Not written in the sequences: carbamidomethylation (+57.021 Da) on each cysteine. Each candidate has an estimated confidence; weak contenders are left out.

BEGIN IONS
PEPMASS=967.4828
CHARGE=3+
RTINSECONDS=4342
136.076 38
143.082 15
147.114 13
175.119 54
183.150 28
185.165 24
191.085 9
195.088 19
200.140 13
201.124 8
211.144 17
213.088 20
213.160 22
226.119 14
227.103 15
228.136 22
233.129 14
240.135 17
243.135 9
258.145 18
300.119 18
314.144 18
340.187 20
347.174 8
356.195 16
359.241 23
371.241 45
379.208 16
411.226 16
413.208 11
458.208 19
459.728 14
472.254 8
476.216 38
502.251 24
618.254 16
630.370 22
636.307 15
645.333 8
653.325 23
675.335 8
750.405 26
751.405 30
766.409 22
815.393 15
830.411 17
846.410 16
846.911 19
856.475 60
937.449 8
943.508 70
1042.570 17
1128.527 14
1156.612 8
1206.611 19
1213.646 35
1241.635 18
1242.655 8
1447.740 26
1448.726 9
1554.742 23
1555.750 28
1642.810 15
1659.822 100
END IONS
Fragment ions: 175.12 is y1+, 183.15 is PL-CO internal, 191.09 is a2+, 200.14 is NI-CO internal, 211.14 is PL internal, 213.09 is PD internal, 227.10 is EP internal, 228.14 is NI internal, 240.14 is KE-H2O internal, 243.14 is LE internal, 258.15 is KE internal, 300.12 is PDS internal, 314.14 is AQN internal, 340.19 is EPL internal, 347.17 is b3+, 356.20 is QNI internal, 371.24 is y3+, 411.23 is PLEA internal, 458.21 is b4-H2O+, 472.25 is y8++, 476.22 is b4+, 618.25 is PDSFGN internal, 630.37 is y5+, 653.33 is PLEAQN internal, 815.39 is b7+, 830.41 is y15++, 856.48 is y7+, 943.51 is y8+, 1042.57 is y9+, 1128.53 is b10+, 1156.61 is y10+, 1213.65 is y11+, 1241.64 is b11+, 1447.74 is y13+, 1642.81 is y15-NH3+, 1659.82 is y15+
Ranking:
- SMKEPLEAQNIPDSFGNVSPEMKPVR: 99%
Explained intensity: 64%
Bond coverage: 14 of 25
Taxon: Felis catus
Observed mass: 2899.427 Da

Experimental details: The sample under study is from Felis catus. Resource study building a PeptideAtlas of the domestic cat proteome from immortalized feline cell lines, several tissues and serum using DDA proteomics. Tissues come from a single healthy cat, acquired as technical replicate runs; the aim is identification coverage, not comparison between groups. Experimental condition: material: brain tissue; health: healthy. The peptides come from proteins digested with trypsin. Note that the data were acquired on Q Exactive HF with HCD fragmentation.